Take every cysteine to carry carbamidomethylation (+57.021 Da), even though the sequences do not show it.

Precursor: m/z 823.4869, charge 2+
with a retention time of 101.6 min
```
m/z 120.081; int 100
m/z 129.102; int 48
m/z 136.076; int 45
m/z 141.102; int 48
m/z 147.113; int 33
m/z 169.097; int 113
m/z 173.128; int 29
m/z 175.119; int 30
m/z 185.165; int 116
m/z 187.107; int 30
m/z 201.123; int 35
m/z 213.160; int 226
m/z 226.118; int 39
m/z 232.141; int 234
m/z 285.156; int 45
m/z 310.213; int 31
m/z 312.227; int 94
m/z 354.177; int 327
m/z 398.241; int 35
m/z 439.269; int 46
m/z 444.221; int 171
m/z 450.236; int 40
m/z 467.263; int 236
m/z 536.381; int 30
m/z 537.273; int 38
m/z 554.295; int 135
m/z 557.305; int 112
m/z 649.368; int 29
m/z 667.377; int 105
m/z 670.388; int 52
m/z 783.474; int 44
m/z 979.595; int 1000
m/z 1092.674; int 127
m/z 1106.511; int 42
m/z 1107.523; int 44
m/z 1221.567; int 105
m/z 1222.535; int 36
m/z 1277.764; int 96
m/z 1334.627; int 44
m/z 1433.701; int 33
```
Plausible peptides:
* ISPAGQIPVLILPDGR [near certain, 99%]
Modifications: none
Theoretical neutral mass: 1644.9563 Da
Precursor mass error: +1.8 ppm
Matched intensity: 81%
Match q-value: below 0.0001
Taxon: Paracoccus denitrificans
Observed mass: 1644.959 Da
Order not fixed by the main ion series: I1-S2, P3-A4, G5-Q6, P8-V9, P13-D14
Labelled peaks: int. PA-CO (141.102); int. PA (169.097); a2 (173.128); y1 (175.119); int. VL-CO (185.165); b2 (201.123); int. VL (213.160); int. PAG (226.118); y2 (232.141); int. IPV (310.213); int. PAGQ (354.177); y4 (444.221); int. PAGQI (467.263); int. PVLIL (536.381); b6-NH3 (537.273); b6 (554.295); y5 (557.305); b7-H2O (649.368); b7 (667.377); y6 (670.388); y7 (783.474); y9 (979.595); y10 (1092.674); y12 (1277.764)

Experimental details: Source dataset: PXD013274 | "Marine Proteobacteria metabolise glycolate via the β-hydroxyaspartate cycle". Source species: Paracoccus denitrificans PD1222. Sample details: strain: PD1222; material: cells; time: mid-exponential phase; extract: SDS lysate, tryptic peptides (SP3). Enzymatic digestion was performed using trypsin. The data come from Q Exactive.